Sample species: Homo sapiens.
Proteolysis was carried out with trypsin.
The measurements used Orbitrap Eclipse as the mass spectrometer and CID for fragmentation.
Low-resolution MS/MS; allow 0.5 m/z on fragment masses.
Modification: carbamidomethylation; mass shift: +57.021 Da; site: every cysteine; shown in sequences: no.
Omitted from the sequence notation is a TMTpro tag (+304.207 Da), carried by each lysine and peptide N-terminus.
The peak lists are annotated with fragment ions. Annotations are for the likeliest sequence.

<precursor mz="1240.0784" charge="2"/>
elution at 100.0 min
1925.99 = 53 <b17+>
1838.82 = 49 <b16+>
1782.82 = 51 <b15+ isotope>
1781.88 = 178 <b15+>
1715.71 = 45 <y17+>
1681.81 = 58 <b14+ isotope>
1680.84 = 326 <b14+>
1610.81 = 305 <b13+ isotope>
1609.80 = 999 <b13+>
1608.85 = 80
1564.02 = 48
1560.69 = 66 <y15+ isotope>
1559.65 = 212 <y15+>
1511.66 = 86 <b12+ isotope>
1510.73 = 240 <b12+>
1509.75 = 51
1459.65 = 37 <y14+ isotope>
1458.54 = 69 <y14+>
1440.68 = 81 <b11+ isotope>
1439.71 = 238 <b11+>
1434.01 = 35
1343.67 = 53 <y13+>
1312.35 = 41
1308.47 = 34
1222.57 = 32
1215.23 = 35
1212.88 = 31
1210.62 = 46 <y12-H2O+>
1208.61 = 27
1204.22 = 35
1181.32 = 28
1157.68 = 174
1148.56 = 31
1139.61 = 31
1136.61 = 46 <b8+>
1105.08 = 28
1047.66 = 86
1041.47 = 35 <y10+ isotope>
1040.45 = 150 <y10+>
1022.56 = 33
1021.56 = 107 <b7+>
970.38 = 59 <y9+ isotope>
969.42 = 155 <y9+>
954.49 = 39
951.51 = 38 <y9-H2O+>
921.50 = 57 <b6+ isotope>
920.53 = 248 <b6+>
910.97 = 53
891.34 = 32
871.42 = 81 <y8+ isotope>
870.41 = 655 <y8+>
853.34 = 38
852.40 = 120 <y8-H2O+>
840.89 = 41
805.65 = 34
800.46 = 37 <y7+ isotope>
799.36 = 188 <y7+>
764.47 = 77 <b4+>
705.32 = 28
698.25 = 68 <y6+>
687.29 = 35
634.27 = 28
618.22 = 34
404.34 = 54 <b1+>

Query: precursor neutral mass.
Evaluating 2 × (m/z − 1.00728) gives 2478.142 Da.

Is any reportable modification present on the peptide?
The answer is no.

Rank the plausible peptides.
VSCLGVTDDGMAVATGSWDSF (0.99)

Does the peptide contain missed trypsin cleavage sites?
Zero.

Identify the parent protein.
Guanine nucleotide-binding protein G(I)/G(S)/G(T) subunit beta-2 (GNB2, P62879), residues 315 to 335 (other genes whose proteins hold it: 2).